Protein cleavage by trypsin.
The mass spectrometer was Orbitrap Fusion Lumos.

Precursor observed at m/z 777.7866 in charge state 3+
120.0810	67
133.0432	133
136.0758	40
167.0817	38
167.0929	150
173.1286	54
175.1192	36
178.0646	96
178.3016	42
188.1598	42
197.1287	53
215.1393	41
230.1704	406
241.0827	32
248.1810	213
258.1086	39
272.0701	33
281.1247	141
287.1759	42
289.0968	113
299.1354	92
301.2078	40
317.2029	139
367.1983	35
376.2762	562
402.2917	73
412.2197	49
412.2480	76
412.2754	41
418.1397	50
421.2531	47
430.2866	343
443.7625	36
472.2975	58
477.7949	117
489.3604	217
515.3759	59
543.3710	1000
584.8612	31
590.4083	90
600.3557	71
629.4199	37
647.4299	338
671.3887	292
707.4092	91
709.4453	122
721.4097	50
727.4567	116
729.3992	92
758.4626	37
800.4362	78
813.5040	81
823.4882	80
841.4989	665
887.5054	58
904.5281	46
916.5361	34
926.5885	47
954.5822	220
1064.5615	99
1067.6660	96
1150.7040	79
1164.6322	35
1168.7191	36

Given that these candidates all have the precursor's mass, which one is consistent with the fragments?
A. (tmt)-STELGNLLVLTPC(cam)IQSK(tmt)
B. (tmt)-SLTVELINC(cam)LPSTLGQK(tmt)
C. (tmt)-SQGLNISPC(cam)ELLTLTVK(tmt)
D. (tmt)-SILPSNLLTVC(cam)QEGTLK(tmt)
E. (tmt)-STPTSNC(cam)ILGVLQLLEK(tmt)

Choose D, (tmt)-SILPSNLLTVC(cam)QEGTLK(tmt).

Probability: 99%
Peak annotations:
  133.0432 immonium C(cam)
  197.1287 internal-LT-H2O
  215.1393 internal-LT
  230.1704 whole tag
  258.1086 internal-QE
  281.1247 internal-PSN-H2O
  289.0968 internal-C(cam)Q
  299.1354 internal-PSN
  317.2029 b1
  376.2762 y1
  402.2917 a2
  412.2197 internal-LPSN
  412.2754 b2-H2O
  418.1397 internal-C(cam)QE
  430.2866 b2
  443.7625 y6-H2O 2+
  489.3604 y2
  515.3759 a3
  543.3710 b3
  590.4083 y3
  629.4199 y4-H2O
  647.4299 y4
  709.4453 b5-H2O
  727.4567 b5
  758.4626 y5-H2O
  813.5040 a6
  823.4882 b6-H2O
  841.4989 b6
  887.5054 y6-NH3
  904.5281 y6
  926.5885 a7
  954.5822 b7
  1064.5615 y7
  1067.6660 b8
  1150.7040 b9-H2O
  1168.7191 b9